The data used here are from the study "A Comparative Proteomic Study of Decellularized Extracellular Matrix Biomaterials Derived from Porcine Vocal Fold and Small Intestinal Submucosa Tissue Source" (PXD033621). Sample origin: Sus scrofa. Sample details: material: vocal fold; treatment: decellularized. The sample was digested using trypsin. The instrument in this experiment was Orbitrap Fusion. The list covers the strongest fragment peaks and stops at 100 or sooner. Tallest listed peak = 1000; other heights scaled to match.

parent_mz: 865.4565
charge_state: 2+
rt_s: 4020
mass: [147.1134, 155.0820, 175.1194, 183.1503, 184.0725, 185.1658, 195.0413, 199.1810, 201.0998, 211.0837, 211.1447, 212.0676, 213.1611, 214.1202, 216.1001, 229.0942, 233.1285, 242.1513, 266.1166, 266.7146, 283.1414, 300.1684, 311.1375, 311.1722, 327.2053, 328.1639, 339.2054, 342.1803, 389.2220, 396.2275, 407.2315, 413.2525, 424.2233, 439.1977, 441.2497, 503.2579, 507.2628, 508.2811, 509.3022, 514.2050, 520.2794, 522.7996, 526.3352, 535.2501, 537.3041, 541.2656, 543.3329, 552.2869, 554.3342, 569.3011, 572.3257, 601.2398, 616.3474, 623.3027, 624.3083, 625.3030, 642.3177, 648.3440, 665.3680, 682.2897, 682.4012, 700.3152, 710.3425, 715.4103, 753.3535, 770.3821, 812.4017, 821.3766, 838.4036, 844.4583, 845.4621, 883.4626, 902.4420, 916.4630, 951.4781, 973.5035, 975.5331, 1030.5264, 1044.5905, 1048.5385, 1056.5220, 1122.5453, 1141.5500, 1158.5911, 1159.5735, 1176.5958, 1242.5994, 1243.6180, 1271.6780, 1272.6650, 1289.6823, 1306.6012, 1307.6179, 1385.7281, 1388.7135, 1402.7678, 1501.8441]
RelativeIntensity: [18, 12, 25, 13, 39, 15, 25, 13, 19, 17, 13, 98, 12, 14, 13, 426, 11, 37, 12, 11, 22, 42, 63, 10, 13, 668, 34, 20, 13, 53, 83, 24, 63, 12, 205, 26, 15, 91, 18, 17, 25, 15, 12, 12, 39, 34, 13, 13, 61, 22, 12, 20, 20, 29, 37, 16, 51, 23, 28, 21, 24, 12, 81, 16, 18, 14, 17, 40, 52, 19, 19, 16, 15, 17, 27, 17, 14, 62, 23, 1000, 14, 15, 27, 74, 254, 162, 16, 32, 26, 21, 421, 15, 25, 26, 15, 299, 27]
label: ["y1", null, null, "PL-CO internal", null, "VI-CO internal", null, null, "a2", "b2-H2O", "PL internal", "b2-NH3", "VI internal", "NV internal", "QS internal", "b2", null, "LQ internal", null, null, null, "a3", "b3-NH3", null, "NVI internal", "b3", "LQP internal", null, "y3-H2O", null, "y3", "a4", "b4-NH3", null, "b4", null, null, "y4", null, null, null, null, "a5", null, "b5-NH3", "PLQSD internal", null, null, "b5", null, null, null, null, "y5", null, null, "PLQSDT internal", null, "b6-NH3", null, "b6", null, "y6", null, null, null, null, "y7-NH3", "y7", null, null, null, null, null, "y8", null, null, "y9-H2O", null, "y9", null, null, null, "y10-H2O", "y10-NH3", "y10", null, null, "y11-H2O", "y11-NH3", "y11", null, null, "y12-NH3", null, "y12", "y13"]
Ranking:
#1 NNVILQPLQSDTPYK (confidence 99%)
PTMs: none | Theoretical neutral mass: 1728.9046 Da | Explained intensity: 83% | Cleavages seen: 12 of 14 | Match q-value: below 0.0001 | Protein: Collagen alpha-1(XII) chain (COL12A1, A0A4X1UX90) | Organism: Sus scrofa | Neutral mass: 1728.898 Da | Residues the ladder does not order: P13-Y14